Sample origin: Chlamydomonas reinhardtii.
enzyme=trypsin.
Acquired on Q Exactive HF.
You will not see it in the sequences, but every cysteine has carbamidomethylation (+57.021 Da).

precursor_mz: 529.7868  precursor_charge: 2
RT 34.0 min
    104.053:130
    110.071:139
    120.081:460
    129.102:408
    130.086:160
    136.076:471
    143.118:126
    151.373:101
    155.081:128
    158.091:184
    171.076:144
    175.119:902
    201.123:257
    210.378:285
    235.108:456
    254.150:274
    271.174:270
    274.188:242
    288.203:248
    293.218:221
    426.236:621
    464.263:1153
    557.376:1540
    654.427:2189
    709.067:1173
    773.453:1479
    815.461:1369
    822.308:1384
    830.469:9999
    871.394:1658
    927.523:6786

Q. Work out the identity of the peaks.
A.
- immonium M, 104.053
- int(PG), 155.081
- y1-NH3, 158.091
- y1, 175.119
- y2-NH3, 271.174
- y2, 288.203
- y9++, 464.263
- y5, 557.376
- y7, 773.453
- y8, 830.469
- y9, 927.523

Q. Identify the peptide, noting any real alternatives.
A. MPGSELVGLR
Estimated probability: 99%

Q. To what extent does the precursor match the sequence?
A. m/z calculated: 529.7868. Resulting error: 0.0 ppm.

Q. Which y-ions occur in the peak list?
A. y1, y2, y5, y7, y8 and y9.